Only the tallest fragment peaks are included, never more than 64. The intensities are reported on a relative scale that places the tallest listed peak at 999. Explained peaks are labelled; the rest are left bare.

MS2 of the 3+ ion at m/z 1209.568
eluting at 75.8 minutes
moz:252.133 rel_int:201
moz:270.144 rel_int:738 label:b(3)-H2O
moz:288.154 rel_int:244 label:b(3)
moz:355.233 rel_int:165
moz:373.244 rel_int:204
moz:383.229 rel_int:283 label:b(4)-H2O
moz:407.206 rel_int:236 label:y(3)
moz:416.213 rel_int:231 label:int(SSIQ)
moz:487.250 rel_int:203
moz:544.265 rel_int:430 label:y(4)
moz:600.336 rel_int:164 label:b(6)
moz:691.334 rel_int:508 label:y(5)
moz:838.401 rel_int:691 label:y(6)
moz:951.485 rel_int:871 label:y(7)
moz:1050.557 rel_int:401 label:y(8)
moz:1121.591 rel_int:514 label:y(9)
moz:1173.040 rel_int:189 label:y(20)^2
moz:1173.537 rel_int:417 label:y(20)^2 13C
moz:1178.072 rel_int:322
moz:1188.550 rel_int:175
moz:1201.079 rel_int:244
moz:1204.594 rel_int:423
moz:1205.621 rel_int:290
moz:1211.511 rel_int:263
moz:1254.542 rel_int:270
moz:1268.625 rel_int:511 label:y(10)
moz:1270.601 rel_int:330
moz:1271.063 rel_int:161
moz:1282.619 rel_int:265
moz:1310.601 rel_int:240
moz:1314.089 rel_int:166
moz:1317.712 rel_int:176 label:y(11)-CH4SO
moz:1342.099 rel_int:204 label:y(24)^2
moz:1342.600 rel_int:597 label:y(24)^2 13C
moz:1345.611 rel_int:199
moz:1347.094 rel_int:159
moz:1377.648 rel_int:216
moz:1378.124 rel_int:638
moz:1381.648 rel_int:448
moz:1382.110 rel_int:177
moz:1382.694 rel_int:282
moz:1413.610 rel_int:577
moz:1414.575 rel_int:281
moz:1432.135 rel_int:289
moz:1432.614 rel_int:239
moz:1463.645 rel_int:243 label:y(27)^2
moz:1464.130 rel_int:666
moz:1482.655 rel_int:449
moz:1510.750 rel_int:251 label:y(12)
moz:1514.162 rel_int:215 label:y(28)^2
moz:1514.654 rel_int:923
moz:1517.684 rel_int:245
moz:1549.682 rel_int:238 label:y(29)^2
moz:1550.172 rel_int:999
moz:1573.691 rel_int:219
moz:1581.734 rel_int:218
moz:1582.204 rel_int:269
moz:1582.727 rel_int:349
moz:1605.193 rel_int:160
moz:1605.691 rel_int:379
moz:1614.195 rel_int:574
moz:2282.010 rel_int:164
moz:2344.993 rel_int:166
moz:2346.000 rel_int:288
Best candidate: ISSIQATTAAGSGHPTSC[Carbamidomethyl]C[Carbamidomethyl]SAAEIM[Oxidation]AVLFFHTMR
Reliability: very likely, 90%
Mods: carbamidomethylation on C18, carbamidomethylation on C19 and oxidation on M25; Formula: C153H244N44O50S4; Explained intensity: 38%; Backbone bonds with an ion: 15 of 33; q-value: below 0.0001; Species: Mus musculus; Residues whose order the peaks leave open: I1-S3, I4-Q5, T8-A10, G11-H14, P15-A22, E23-I24, T32-R34

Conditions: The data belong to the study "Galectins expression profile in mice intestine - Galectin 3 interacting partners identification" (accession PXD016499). The sample material stems from Mus musculus. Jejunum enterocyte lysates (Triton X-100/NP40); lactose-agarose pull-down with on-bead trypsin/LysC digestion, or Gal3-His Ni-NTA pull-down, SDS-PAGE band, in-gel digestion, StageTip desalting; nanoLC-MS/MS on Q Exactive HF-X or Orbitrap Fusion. Sample conditions: strain: C57BL/6; material: jejunum enterocytes. The digest was prepared with trypsin. Peptide fragmentation: HCD.